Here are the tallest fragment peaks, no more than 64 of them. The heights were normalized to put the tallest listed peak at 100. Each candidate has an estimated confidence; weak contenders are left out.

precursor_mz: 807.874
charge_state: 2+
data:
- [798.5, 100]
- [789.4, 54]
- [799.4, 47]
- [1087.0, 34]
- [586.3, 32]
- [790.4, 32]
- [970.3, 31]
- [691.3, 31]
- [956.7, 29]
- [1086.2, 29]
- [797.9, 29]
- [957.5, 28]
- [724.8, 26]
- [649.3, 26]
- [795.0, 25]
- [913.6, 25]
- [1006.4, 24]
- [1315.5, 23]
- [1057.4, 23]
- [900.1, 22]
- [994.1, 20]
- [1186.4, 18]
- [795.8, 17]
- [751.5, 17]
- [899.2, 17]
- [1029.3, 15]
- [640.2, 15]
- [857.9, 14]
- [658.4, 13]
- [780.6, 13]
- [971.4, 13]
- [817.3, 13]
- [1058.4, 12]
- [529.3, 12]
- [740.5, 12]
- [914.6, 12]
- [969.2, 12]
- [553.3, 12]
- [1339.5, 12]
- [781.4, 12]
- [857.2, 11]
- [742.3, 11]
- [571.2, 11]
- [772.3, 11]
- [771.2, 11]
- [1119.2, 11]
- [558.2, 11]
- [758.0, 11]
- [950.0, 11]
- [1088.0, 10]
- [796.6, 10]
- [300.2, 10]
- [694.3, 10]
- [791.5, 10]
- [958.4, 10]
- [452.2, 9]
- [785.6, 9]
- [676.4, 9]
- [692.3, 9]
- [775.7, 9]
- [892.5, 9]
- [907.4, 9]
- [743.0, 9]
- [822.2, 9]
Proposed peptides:
1. IWEESGDPDGPGVTR: 99%
Calculated monoisotopic mass: 1613.7322 Da; Share of listed intensity explained: 24%; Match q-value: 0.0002; Stretches of unproven order: G6-D7, P8-D9, P11-V13, T14-R15
What each peak is: 300.2 b2+, 529.3 y5+ or y11++, 558.2 b4+, 586.3 y6+, 658.4 y13++, 751.5 y14++, 817.3 b7+, 970.3 y10+, 971.4 y10+ isotope, 1029.3 b9+, 1057.4 y11+, 1058.4 y11+ isotope, 1086.2 b10+, 1186.4 y12+, 1315.5 y13+, 1339.5 b13+

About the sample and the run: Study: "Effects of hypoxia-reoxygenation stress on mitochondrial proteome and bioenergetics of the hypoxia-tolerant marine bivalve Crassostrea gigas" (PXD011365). The biological source of the sample is Magallana gigas. Recorded for this sample: material: gill mitochondria; extract: phosphoprotein-enriched mitochondrial proteins. Protease used: trypsin. The fragment scans are low resolution (about ±0.5 m/z).